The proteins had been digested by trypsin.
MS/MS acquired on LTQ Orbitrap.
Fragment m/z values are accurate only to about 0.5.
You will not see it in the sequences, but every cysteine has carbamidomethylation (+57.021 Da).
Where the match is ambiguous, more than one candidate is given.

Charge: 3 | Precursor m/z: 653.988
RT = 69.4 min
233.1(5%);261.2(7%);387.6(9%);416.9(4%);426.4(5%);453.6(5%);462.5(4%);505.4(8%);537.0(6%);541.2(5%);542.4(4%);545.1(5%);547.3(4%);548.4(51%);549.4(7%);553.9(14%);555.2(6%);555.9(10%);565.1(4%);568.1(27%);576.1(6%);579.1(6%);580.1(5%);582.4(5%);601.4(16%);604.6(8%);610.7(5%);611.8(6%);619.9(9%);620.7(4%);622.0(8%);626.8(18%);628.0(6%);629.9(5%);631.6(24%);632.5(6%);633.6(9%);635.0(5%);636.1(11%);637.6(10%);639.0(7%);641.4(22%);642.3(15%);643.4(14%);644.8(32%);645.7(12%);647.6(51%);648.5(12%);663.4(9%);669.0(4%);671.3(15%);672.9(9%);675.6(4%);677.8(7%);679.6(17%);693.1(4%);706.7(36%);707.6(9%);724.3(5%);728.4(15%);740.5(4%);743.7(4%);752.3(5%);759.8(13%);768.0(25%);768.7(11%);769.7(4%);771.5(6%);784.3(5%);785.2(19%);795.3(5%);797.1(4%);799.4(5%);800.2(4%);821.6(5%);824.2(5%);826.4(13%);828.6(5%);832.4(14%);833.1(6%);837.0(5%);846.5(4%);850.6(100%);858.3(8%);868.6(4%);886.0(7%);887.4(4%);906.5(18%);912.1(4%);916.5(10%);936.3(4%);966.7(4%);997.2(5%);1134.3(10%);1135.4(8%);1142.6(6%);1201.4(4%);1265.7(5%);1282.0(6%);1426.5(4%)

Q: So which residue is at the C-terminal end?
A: The residue is arginine (R).

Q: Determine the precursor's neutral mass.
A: 1958.942 Da = 3 × (m/z − 1.00728).

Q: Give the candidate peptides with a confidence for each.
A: LFMLDYHDVFMPYIR
How sure: confident, 99%

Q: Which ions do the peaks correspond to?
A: 548.4 is y(4), 679.6 is y(5), 826.4 is y(6), 671.3 is y(10)++, 728.4 is y(11)++, 785.2 is y(12)++, 850.6 is y(13)++, 261.2 is b(2), 505.4 is b(4), 568.1 is b(9)++, 641.4 is b(10)++, 706.7 is b(11)++, 837.0 is b(13)++, 549.4 is y(4) iso1

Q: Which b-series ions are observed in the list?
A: b2, b4, b9, b10, b11 and b13.

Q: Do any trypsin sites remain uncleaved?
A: No missed cleavages.

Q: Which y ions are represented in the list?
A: y4, y5, y6, y10, y11, y12 and y13.

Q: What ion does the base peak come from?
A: That peak, m/z 850.6, is y(13)++: the last 13 residues (MLDYHDVFMPYIR), charge 2+.